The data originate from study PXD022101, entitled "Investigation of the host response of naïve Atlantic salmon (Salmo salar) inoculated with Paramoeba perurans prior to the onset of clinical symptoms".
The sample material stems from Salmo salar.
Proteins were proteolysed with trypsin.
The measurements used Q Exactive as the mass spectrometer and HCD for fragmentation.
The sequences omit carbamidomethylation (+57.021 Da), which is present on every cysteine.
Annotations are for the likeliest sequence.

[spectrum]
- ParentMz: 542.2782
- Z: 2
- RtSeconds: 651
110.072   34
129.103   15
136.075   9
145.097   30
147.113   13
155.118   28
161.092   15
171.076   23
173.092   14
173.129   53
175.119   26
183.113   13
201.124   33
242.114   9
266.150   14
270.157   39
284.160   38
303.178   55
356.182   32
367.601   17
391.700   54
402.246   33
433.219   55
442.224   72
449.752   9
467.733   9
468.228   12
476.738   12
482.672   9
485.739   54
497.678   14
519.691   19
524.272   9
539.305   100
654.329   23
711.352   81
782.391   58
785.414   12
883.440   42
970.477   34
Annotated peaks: y1 = 175.119 | y3 = 303.178 | y4 = 402.246 | y5 = 539.305 | y5 2+ = 270.157 | y6 = 654.329 | y7 = 711.352 | y7 2+ = 356.182 | y8 = 782.391 | y8 2+ = 391.700 | y9 = 883.440 | y9 2+ = 442.224 | y10 = 970.477 | y10 2+ = 485.739 | b2 = 201.124 | y9-H2O 2+ = 433.219 | y10-H2O 2+ = 476.738 | b2-H2O = 183.113 | b3-H2O = 284.160 | a2 = 173.129 | TA-CO internal = 145.097 | TA internal = 173.092 | imm(H) = 110.072
Best match: LSTAGDHVGAR
Match confidence: secure, 99%
Modifications: none; Molecular formula: C44H74N16O16; Calculated mass: 1082.5469 Da; Precursor error: -4.6 ppm; Source protein: Complement component C8 alpha chain (c8a, A0A1S3LZ65); Position in protein: 501-511; Organism: Salmo salar; Precursor neutral mass: 1082.542 Da; Residues the ladder does not order: G9-A10